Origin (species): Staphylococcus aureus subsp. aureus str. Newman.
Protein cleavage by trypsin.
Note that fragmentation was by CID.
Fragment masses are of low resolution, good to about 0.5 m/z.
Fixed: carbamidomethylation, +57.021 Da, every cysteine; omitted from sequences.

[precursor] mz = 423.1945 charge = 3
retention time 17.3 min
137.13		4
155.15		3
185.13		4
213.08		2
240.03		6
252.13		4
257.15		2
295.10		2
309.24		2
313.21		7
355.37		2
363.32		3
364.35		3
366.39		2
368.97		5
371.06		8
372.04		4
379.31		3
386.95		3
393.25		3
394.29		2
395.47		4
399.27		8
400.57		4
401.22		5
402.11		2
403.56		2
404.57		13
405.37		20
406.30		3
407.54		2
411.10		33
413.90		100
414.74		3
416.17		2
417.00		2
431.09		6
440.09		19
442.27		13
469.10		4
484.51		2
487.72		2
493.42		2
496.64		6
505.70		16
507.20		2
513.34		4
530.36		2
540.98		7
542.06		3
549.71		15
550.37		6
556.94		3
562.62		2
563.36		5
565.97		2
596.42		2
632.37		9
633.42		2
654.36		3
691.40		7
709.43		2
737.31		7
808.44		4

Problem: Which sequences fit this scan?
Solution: EQMK(+8.01)DDAEQR(+10.01)
Posterior probability: 99%

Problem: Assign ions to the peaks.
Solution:
413.90 b7++
440.09 y7++
505.70 y8++
404.57 b7-H2O++
442.27 y3+
313.21 y2+
513.34 y4+
185.13 y1+

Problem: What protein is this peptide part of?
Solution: Trigger factor (tig, A6QHK9), residues 347 to 356.